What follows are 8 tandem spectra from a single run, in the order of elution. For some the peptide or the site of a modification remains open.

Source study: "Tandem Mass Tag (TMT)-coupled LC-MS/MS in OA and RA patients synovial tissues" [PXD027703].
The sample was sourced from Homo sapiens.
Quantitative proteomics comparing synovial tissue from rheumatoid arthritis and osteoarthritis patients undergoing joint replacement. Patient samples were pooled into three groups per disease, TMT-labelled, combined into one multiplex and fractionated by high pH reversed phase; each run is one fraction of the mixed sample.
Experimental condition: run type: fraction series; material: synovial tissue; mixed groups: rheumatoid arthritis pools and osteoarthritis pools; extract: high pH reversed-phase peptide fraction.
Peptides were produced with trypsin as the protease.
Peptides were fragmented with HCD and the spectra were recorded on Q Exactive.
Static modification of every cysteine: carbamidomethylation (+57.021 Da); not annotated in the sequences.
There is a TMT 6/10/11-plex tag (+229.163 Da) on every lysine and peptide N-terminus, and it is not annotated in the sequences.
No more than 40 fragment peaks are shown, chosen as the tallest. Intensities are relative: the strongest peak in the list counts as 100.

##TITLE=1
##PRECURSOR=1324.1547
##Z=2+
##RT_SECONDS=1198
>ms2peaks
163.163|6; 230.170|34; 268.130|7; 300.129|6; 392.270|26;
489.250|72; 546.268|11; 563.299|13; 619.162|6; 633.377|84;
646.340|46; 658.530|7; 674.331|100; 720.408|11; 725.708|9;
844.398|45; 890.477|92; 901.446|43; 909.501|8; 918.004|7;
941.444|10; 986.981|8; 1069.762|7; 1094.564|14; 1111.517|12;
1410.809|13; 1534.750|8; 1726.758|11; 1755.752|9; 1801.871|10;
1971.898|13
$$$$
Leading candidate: SGFEPPGDIEFEDYTQPMK as its M+2 isotope (55%)
Explained peaks:
230.170,whole tag
901.446,b7
941.444,y14-NH3(2+)
1534.750,b12
1801.871,y13

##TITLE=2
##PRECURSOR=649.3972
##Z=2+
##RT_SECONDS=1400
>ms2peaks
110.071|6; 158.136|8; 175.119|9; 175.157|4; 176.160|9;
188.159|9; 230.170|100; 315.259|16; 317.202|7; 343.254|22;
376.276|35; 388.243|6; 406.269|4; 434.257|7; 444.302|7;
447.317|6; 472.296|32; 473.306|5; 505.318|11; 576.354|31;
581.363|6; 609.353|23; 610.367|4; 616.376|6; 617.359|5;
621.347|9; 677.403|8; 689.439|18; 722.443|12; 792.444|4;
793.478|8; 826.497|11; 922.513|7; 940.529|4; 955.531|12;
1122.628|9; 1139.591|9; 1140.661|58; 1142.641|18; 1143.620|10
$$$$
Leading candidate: LEHLAEK (99%)
Explained peaks:
110.071,Imm-H
230.170,whole tag
315.259,a1
343.254,b1
376.276,y1
444.302,a2
472.296,b2
505.318,y2
576.354,y3
581.363,a3
609.353,b3
689.439,y4
722.443,b4
793.478,b5
826.497,y5
922.513,b6
955.531,y6

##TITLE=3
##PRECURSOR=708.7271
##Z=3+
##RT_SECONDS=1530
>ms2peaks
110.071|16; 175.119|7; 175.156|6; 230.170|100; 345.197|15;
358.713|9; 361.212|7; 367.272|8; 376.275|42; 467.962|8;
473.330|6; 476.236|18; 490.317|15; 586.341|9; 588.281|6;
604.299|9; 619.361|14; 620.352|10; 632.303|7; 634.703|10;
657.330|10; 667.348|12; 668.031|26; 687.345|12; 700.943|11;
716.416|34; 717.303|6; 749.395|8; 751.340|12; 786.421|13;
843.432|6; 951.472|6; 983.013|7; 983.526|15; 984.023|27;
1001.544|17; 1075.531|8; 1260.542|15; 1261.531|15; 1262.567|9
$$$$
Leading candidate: MDQITAQKEEDK as its M+1 isotope (99%)
Explained peaks:
230.170,whole tag
361.212,b1
376.275,y1
476.236,b2
604.299,b3
620.352,y3
749.395,y4

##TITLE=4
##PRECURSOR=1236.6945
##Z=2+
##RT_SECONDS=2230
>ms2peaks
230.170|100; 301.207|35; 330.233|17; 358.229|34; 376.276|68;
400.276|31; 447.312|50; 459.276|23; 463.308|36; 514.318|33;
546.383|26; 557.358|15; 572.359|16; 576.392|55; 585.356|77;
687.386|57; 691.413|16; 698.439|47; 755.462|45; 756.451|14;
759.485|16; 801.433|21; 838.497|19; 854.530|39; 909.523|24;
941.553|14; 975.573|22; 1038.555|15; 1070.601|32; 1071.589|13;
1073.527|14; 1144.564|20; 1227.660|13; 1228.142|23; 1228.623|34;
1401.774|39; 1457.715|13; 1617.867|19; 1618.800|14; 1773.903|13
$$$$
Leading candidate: AVNAIGVSEPSEISENVVAK as its M+1 isotope (99%)
Explained peaks:
230.170,whole tag
301.207,b1
376.276,y1
400.276,b2
447.312,y2
514.318,b3
546.383,y3
557.358,a4
585.356,b4
698.439,b5
755.462,b6
759.485,y5
854.530,b7
941.553,b8
975.573,y7
1070.601,b9
1401.774,y11
1617.867,y13

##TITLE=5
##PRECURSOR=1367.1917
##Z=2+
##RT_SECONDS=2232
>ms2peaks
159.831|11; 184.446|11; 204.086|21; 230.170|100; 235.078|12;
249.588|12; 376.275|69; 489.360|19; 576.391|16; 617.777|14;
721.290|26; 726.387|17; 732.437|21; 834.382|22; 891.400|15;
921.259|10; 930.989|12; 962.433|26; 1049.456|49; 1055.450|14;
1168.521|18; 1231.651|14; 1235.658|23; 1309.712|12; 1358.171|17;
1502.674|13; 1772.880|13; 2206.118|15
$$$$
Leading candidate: NCGCLGASPNLEQLQEENLK as its M+1 isotope (85%)
Explained peaks:
230.170,whole tag
376.275,y1
489.360,y2
721.290,b4
732.437,y4
834.382,b5
891.400,b6
962.433,b7
1049.456,b8
1358.171,p-NH3(2+)
1502.674,b12

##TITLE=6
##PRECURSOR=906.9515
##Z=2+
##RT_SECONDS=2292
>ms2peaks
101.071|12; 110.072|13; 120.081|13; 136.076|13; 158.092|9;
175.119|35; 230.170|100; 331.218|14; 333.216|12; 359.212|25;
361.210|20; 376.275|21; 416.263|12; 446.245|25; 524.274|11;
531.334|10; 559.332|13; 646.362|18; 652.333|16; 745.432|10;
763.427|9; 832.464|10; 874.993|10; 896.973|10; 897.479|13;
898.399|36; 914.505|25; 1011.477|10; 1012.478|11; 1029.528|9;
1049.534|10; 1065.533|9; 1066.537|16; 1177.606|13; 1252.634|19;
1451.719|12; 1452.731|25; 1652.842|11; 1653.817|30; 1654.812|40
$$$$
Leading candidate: MYQMDIQQELQR as its M+1 isotope (99%)
Explained peaks:
101.071,Imm-Q
136.076,Imm-Y
158.092,y1-NH3
175.119,y1
230.170,whole tag
333.216,a1
361.210,b1
416.263,y3
524.274,b2
652.333,b3
897.479,y7-NH3
898.399,b5
914.505,y7
1011.477,b6
1012.478,b6 isotope
1029.528,y8

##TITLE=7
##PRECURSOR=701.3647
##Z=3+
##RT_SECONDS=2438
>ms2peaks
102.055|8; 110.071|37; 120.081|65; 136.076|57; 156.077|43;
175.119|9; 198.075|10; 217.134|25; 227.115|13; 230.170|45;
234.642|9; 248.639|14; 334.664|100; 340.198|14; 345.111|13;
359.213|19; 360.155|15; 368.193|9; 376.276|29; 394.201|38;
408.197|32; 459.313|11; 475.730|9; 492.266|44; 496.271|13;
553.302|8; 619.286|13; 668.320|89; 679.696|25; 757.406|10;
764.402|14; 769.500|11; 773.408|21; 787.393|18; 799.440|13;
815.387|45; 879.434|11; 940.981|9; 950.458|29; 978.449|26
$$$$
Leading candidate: FDPDRFDDELVM(ox)K as its M+1 isotope (30%)
Explained peaks:
102.055,Imm-E
120.081,Imm-F
230.170,whole tag
376.276,y1
459.313,y2-CH4SO
492.266,b2
619.286,b8(2+)
679.696,p-CH4SO(3+)

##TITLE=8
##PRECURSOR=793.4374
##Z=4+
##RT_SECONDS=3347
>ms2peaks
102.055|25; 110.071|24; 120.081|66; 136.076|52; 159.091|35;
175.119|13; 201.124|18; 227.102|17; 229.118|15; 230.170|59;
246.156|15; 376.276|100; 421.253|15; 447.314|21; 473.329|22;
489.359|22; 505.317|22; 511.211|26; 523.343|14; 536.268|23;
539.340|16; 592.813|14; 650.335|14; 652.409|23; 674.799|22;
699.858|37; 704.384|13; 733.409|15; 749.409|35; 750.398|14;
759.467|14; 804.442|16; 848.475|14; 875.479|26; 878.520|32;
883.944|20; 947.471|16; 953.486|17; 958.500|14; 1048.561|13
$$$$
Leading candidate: DFVDHIDLVDPVDGVVLVDPEYLK as its M+1 isotope (85%)
Explained peaks:
102.055,Imm-E
110.071,Imm-H
120.081,Imm-F
136.076,Imm-Y
230.170,whole tag
376.276,y1
489.359,y2
536.268,b7(2+)
592.813,b8(2+)
699.858,b10(2+)
878.520,y5
883.944,b14(2+)